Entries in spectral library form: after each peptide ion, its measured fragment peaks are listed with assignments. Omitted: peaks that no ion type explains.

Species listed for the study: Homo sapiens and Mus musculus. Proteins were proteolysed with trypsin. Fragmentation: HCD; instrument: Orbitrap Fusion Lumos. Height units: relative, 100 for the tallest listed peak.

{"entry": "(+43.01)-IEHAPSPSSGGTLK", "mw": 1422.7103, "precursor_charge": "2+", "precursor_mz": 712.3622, "peaks": {"930.489": [100, "y10"], "494.237": [33, "b4"], "423.199": [30, "b3"], "1001.526": [28, "y11"], "569.797": [14, "y12++"], "746.405": [11, "y8"], "209.103": [8, "int(HA)"], "912.479": [6, "y10-H2O"], "338.146": [6, "int(EHA)"], "634.318": [6, "y13++"], "267.109": [6, "int(EH)"], "703.852": [5, "precursor-NH3++"], "466.242": [4, "a4"], "395.204": [4, "a3"], "1138.585": [4, "y12"], "833.437": [4, "y9"], "1164.532": [4, "b12"], "703.358": [4, "precursor-H2O++"], "147.113": [3, "y1"], "625.313": [3, "y13-H2O++"], "260.197": [3, "y2"], "678.321": [2, "b6"], "1146.517": [2, "b12-H2O"], "1277.612": [2, "b13"], "181.108": [2, "int(HA-CO)"], "562.320": [2, "y6"], "983.516": [2, "y11-H2O"], "249.098": [1, "int(EH-H2O)"], "475.288": [1, "y5"], "157.097": [1, "b1"], "728.395": [1, "y8-H2O"], "418.267": [1, "y4"]}}
Assignment confidence: 0.85

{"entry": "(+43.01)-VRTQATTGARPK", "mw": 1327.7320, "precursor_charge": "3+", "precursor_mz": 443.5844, "peaks": {"629.374": [100, "y6"], "528.327": [85, "y5"], "599.327": [69, "b5"], "528.290": [53, "b4"], "730.421": [31, "y7"], "571.332": [28, "a5"], "700.374": [17, "b6"], "315.191": [17, "y6++"], "437.582": [17, "precursor-H2O+++"], "682.364": [16, "b6-H2O"], "400.231": [15, "b3"], "471.305": [14, "y4"], "392.210": [13, "b7-H2O++"], "386.215": [10, "int(RTQ)"], "264.649": [8, "b4++"], "285.168": [7, "int(GAR)"], "593.837": [7, "y11++"], "264.667": [7, "y5++"], "350.691": [7, "b6++"], "672.380": [7, "a6"], "801.456": [7, "y8"], "306.186": [6, "y6-H2O++"], "299.183": [6, "b2"], "612.349": [6, "y6-NH3"], "582.301": [5, "b5-NH3"], "300.167": [5, "b5++"], "383.205": [5, "b3-NH3"], "341.686": [5, "b6-H2O++"], "244.166": [5, "y2"], "500.295": [5, "a4"], "611.363": [5, "y6-H2O"], "255.643": [5, "b4-H2O++"], "511.300": [4, "y5-NH3"], "365.715": [4, "y7++"], "543.295": [4, "b10++"], "143.082": [3, "b1"], "400.267": [3, "y3"], "342.179": [3, "b6-NH3++"], "382.220": [2, "b3-H2O"], "712.411": [2, "y7-H2O"], "713.398": [2, "y7-NH3"], "356.709": [2, "y7-H2O++"], "511.263": [2, "b4-NH3"], "159.077": [2, "int(TG)"], "230.114": [2, "int(TQ)"], "584.832": [2, "y11-H2O++"], "226.156": [2, "y2-H2O"]}}
Assignment confidence: 0.90

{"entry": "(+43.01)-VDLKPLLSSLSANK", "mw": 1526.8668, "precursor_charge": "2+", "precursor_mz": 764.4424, "peaks": {"1029.594": [100, "y10"], "258.109": [17, "b2"], "371.193": [10, "b3"], "1157.689": [9, "y11"], "343.198": [8, "a3"], "242.187": [7, "int(LK)"], "706.375": [7, "y7"], "579.349": [7, "y11++"], "635.891": [6, "y12++"], "419.225": [5, "y4"], "819.457": [5, "y8"], "147.113": [4, "y1"], "1011.586": [4, "y10-H2O"], "1012.575": [4, "y10-NH3"], "755.929": [4, "precursor-NH3++"], "261.156": [4, "y2"], "201.123": [4, "int(LS)"], "693.404": [3, "y13++"], "515.301": [3, "y10++"], "143.082": [3, "b1"], "173.129": [2, "int(LS-CO)"], "332.193": [2, "y3"], "357.213": [2, "int(DLK)"], "183.149": [2, "int(PL-CO)"], "211.144": [2, "int(PL)"], "229.118": [2, "int(DL)"], "619.342": [2, "y6"], "244.129": [1, "y2-NH3"], "611.378": [1, "int(PLLSSL)"], "183.113": [1, "int(LS-H2O)"], "755.440": [1, "precursor-H2O++"], "498.294": [1, "int(PLLSS)"], "324.229": [1, "int(PLL)"]}}
Assignment confidence: 0.90